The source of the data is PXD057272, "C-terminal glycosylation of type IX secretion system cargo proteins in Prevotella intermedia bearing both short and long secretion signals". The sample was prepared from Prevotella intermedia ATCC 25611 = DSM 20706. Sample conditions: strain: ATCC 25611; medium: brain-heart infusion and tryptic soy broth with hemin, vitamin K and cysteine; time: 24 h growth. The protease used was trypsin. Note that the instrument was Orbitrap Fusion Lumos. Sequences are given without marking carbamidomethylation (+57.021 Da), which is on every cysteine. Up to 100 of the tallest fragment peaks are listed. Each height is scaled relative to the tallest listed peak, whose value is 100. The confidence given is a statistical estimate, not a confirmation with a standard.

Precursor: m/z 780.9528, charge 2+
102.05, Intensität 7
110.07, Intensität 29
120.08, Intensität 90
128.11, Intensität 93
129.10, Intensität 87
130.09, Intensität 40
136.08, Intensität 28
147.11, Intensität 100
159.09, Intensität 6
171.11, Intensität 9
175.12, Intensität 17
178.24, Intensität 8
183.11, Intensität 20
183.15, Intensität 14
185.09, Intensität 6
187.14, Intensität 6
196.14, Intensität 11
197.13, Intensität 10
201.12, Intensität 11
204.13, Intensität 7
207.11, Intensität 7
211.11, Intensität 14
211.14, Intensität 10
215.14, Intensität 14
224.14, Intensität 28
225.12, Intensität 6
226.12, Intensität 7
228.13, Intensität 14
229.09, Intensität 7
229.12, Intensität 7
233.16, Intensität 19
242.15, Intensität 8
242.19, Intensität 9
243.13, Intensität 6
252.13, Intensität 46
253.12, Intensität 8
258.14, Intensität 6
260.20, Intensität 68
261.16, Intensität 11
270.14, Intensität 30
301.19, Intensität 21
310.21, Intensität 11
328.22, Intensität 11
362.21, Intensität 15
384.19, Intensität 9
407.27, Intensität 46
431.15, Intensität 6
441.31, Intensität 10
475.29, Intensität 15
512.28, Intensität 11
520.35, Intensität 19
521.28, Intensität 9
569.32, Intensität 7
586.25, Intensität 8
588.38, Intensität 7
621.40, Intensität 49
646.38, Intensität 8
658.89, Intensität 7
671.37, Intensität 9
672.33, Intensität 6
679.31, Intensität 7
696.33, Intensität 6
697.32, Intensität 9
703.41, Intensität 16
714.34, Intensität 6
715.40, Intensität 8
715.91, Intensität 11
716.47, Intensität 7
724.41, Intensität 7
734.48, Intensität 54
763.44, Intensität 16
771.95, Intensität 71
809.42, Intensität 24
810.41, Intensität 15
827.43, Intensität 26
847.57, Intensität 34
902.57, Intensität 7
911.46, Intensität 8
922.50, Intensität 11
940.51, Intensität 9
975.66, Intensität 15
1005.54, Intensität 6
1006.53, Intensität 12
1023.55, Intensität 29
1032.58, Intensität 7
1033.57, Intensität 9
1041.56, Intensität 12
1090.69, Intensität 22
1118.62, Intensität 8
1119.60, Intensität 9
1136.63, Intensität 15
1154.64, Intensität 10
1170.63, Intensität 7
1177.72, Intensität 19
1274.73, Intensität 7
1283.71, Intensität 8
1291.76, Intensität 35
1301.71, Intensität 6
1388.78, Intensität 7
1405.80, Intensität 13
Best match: [Acetyl]-INNSDKIITLFIK
Posterior probability: 70%
Peak annotations:
ion	m/z
Imm-F	120.08
a1	128.11
y1-H2O	129.10
y1-NH3	130.09
y1	147.11
int. IT-CO	187.14
int. IT-H2O	197.13
int. IT	215.14
int. NN	229.09
int. LF-CO	233.16
a2	242.15
y2-H2O	242.19
b2-H2O	252.13
b2-NH3	253.12
y2	260.20
int. LF	261.16
b2	270.14
int. IIT-H2O	310.21
int. IIT	328.22
int. TLF	362.21
b3	384.19
y3	407.27
int. NNSD	431.15
int. IITL	441.31
int. ITLF	475.29
b9-H2O++	512.28
y4	520.35
b9++	521.28
b5	586.25
y5	621.40
y11++	646.38
b6-H2O	696.33
b6-NH3	697.32
y12++	703.41
b6	714.34
y6-H2O	716.47
y6	734.48
p-H2O++	771.95
b7-H2O	809.42
b7	827.43
y7	847.57
b8-H2O	922.50
b8	940.51
y8	975.66
b9-H2O	1023.55
b9	1041.56
y9	1090.69
b10-H2O	1136.63
b10	1154.64
y10	1177.72
y11-NH3	1274.73
b11-H2O	1283.71
y11	1291.76
b11	1301.71
y12-NH3	1388.78
y12	1405.80